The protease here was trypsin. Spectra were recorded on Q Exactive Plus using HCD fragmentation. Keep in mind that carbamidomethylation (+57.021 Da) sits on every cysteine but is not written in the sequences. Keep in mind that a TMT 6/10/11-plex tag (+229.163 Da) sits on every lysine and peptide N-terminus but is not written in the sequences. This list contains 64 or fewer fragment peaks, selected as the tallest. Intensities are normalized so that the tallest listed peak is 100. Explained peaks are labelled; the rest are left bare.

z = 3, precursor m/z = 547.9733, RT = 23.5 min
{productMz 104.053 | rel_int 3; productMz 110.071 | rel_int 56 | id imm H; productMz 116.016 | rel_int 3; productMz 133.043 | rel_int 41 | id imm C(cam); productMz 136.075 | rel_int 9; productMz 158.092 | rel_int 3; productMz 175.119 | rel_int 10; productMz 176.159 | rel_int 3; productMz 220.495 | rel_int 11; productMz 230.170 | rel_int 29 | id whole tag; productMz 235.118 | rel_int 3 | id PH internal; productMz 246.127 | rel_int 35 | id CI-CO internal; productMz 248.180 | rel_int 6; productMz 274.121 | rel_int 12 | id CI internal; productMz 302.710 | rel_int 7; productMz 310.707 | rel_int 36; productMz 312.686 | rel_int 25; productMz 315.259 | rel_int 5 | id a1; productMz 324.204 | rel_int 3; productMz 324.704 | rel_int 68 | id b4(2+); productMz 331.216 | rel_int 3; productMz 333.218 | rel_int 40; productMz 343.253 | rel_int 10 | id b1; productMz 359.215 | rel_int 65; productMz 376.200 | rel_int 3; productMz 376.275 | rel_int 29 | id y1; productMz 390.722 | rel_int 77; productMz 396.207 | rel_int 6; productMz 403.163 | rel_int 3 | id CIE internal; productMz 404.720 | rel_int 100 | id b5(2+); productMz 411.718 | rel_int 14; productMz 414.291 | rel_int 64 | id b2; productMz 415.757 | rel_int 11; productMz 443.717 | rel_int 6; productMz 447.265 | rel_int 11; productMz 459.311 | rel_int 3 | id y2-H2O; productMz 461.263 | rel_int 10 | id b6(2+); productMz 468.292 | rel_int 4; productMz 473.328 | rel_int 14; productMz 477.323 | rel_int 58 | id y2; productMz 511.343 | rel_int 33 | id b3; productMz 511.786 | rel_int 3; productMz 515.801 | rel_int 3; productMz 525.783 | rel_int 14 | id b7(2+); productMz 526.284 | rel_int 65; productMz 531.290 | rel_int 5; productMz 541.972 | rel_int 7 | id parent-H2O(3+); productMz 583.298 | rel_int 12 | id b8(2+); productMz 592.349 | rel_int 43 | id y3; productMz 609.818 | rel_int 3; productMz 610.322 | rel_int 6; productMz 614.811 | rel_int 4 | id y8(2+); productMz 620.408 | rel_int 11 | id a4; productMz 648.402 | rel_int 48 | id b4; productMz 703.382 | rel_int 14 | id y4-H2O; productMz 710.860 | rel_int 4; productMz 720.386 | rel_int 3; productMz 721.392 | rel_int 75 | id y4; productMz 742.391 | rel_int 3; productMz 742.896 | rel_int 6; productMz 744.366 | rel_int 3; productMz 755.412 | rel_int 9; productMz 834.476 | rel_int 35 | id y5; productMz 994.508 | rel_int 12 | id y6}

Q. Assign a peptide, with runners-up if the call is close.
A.
* LAPHCIEDTK: 99%

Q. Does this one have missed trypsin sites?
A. None were missed.

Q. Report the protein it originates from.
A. Glycerol-3-phosphate dehydrogenase (glpA, A0ABX6NLC3), residues 78 to 87 (shared; other genes: 1).